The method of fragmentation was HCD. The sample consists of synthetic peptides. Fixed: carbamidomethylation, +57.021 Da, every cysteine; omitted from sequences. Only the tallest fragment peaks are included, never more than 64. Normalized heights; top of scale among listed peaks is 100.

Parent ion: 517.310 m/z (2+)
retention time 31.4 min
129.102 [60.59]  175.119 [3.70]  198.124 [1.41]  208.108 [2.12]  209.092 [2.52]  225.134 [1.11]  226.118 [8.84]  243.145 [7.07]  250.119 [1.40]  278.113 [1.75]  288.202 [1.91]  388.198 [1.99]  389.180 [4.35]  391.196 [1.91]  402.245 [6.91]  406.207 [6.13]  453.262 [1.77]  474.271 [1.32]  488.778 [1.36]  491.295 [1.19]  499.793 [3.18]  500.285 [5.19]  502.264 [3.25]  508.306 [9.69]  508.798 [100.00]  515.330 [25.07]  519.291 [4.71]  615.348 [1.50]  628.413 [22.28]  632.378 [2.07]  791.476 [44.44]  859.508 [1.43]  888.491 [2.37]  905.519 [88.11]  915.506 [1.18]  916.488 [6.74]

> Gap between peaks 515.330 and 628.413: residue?
Peak-to-peak difference 113.083; matches leucine or isoleucine (L/I), residue mass 113.084.

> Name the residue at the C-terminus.
Residue: arginine (R).

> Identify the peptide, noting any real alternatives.
KNYILNLR
Match confidence: almost certain
Other possibilities: nothing close

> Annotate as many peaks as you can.
175.119,y1
288.202,y2
402.245,y3
515.330,y4
628.413,y5
791.476,y6
905.519,y7
453.262,y7²⁺
243.145,b2
406.207,b3
519.291,b4
632.378,b5
859.508,b7
888.491,y7-NH3
225.134,b2-H2O
226.118,b2-NH3
388.198,b3-H2O
389.180,b3-NH3
502.264,b4-NH3
615.348,b5-NH3
491.295,a4
508.306,p-H2O²⁺
508.798,p-NH3²⁺
250.119,internal-NY-CO
278.113,internal-NY
391.196,internal-NYI

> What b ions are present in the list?
b2, b3, b4, b5 and b7.

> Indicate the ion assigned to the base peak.
m/z 508.798 represents p-NH3²⁺, namely the whole peptide after loss of ammonia.